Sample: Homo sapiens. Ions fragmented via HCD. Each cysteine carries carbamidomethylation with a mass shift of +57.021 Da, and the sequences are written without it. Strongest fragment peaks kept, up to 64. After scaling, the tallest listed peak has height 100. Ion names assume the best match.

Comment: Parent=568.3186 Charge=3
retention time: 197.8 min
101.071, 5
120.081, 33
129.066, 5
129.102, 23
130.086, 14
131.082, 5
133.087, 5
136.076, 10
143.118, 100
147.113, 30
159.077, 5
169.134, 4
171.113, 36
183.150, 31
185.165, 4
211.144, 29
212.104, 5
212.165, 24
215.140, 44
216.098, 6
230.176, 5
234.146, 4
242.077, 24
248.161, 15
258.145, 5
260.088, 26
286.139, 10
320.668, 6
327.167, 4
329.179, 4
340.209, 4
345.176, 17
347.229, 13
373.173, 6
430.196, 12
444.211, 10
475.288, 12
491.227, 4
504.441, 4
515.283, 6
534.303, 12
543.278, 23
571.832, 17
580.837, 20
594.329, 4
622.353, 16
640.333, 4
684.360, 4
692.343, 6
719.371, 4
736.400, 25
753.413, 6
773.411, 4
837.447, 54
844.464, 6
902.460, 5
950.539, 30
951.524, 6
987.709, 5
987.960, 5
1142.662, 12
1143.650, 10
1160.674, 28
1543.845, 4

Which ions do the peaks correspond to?
y1 = 147.113; y2 = 248.161; y3 = 347.229; y4 = 475.288; y5 = 622.353; y6 = 736.400; y7 = 837.447; y8 = 950.539; y10 = 1160.674; y10++ = 580.837; b2 = 171.113; b3 = 286.139; b4 = 373.173; b5 = 430.196; b6 = 543.278; b7 = 640.333; b8 = 753.413; y1-H2O = 129.102; y1-NH3 = 130.086; y6-NH3 = 719.371; y10-H2O = 1142.662; y10-NH3 = 1143.650; y10-H2O++ = 571.832; a2 = 143.118; a3 = 258.145; a4 = 345.176; a6 = 515.283; internal-IP-CO = 183.150; internal-IP = 211.144; internal-LT = 215.140; internal-TN = 216.098; internal-DSG-H2O = 242.077; internal-DSG = 260.088; internal-TNFQ = 491.227; imm. Q = 101.071; imm. F = 120.081

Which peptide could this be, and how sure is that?
AVDSGIPLLTNFQVTK (confidence 99%)